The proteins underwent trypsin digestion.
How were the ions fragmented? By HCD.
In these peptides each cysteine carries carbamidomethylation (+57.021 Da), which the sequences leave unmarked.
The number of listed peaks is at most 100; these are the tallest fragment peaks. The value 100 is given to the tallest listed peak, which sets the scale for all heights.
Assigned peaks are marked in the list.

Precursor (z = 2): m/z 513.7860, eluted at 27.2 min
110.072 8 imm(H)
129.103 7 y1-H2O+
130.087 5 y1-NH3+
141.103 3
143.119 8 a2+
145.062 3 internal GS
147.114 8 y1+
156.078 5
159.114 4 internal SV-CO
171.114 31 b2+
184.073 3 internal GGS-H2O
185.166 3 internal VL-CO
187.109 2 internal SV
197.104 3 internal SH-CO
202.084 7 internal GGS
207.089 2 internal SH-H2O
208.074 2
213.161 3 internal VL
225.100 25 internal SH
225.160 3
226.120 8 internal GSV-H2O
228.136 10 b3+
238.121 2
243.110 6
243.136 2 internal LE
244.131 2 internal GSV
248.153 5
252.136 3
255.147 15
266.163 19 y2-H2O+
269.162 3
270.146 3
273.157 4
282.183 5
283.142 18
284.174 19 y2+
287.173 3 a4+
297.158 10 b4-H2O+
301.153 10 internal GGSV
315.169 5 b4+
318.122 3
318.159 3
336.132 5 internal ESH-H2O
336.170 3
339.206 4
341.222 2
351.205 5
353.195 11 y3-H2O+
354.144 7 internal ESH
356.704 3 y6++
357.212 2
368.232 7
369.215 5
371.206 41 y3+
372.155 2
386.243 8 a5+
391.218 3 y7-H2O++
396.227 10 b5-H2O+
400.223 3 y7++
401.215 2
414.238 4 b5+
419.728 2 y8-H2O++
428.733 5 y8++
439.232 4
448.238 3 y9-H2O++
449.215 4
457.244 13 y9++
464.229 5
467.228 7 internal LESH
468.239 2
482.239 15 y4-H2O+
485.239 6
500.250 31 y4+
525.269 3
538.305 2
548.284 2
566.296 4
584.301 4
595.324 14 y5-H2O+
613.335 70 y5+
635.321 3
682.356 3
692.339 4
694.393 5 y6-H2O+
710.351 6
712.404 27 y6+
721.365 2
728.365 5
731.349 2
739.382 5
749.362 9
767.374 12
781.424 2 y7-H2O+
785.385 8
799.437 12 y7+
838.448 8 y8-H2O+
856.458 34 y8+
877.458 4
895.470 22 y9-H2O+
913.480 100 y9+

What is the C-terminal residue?
K, lysine.

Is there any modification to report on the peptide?
Negative.

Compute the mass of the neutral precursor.
Result 1025.557 Da; calc: (m/z − 1.00728) × 2.

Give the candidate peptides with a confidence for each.
IGGSVLESHK [confident]

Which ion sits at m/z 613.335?
For m/z 613.335, the assignment is y5+: the last 5 residues (LESHK), charge 1+.

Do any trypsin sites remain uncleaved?
Missed cleavages: none.